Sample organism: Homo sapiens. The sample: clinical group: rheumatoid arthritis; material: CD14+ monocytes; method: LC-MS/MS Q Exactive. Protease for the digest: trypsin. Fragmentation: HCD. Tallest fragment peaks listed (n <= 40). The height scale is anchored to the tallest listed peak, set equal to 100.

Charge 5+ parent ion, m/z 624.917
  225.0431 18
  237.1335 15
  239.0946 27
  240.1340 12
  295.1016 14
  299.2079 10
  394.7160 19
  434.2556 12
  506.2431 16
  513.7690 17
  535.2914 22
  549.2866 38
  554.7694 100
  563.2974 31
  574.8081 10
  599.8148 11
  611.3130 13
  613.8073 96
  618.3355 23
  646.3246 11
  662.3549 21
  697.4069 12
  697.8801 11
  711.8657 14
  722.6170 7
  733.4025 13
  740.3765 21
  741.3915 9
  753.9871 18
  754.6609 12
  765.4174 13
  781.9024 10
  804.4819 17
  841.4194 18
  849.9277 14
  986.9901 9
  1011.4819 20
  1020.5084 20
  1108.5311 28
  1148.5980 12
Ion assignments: y3 (434.2556); b8++ (513.7690); b9++ (549.2866); y4 (563.2974); y10++ (574.8081); b10++ (613.8073); y5 (662.3549); b12++ (711.8657); y6 (733.4025); b13++ (740.3765); b14-H2O++ (781.9024); b15++ (841.4194); y15++ (849.9277); b17++ (986.9901); y9 (1020.5084); y10 (1148.5980)
Putative peptide: LRLREDENAEPVGTTYQKTDAAVEMKR - 0.90
Modified residues: none
Calculated monoisotopic mass: 3119.5670 Da
Intensity explained: 44%
Protein's organism: Homo sapiens
Order not shown by the fragments: L1-N8, P11-V12, Y16-Q17, T19-A21, M25-R27